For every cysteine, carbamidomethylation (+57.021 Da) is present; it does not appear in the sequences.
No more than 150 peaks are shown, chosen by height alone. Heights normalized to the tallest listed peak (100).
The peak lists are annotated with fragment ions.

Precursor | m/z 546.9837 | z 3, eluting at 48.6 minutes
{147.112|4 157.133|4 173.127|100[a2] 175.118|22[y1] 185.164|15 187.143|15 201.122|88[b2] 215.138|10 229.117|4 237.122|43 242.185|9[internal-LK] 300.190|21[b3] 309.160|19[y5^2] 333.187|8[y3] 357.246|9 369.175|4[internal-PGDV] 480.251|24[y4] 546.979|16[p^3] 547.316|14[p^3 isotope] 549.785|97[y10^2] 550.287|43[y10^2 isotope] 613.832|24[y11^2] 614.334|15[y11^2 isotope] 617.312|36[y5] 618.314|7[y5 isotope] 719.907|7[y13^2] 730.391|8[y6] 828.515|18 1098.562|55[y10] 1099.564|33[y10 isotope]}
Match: TVVLKPGDVIHFGTR
Certainty: 99%
Not ruled out: nothing close
Modified residues: none
Molecular formula: C75H123N21O20
Calculated monoisotopic mass: 1637.9253 Da
Precursor mass error: +2.4 ppm
Residues whose order the peaks leave open: T1-V2, P6-V9, G13-T14

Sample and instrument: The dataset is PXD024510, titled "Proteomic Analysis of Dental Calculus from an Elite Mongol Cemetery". Sample conditions: organism: Homo sapiens; material: dental calculus (archaeological); extract: SP3 protein extraction, trypsin digest. Proteins were subjected to digestion with trypsin. Mass spectrometer used: Q Exactive.